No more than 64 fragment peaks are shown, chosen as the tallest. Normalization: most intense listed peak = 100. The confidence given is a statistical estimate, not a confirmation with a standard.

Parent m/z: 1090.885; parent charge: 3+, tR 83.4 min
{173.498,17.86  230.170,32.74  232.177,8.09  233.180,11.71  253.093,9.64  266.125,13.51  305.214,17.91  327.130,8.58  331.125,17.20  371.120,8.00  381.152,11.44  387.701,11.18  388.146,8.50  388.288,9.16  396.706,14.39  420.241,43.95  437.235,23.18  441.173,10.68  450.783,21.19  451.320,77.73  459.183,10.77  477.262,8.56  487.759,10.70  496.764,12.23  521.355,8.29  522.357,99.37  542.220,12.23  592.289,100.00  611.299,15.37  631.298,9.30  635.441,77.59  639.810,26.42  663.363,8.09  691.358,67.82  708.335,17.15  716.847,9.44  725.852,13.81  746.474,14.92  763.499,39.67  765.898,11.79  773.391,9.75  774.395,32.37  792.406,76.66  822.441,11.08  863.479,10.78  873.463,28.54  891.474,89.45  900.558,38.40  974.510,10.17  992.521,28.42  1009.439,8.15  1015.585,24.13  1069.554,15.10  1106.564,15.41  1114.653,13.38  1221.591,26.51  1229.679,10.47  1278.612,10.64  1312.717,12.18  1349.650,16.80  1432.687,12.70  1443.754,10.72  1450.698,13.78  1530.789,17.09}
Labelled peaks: {"253.093": "internal-DH", "266.125": "internal-HQ", "305.214": "cleaved tag", "331.125": "internal-TND", "381.152": "internal-DHQ", "388.146": "internal-TNDG", "420.241": "b1", "450.783": "y5++", "451.320": "y1", "477.262": "b2", "522.357": "y2", "592.289": "b3", "635.441": "y3", "663.363": "a4", "691.358": "b4", "746.474": "y4-NH3", "763.499": "y4", "774.395": "b5-H2O", "792.406": "b5", "863.479": "a6", "873.463": "b6-H2O", "891.474": "b6", "900.558": "y5", "974.510": "b7-H2O", "992.521": "b7", "1015.585": "y6", "1069.554": "prec-CH4SO+++", "1106.564": "b8", "1114.653": "y7", "1221.591": "b9", "1229.679": "y8", "1278.612": "b10", "1349.650": "b11", "1432.687": "b12-H2O", "1443.754": "y10-CH4SO", "1450.698": "b12", "1530.789": "y11-CH4SO"}
Interpretation: (tmtpro)-DGDVTVTNDGATILSM(ox)MDVDHQIAK(tmtpro) - 0.50; else (tmtpro)-DGDVTVTNDGATILSMM(ox)DVDHQIAK(tmtpro) - 0.50
Same sequence; the site is what is uncertain.
Source protein: T-complex protein 1 subunit epsilon (Cct5, Q68FQ0)
Location: 65-89
Organism: Rattus norvegicus

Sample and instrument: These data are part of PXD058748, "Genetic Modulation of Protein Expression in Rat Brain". The sample was prepared from Rattus norvegicus. Experimental condition: material: whole brain. Proteolysis: trypsin. Fragmentation was carried out by HCD, with Orbitrap Fusion as the instrument.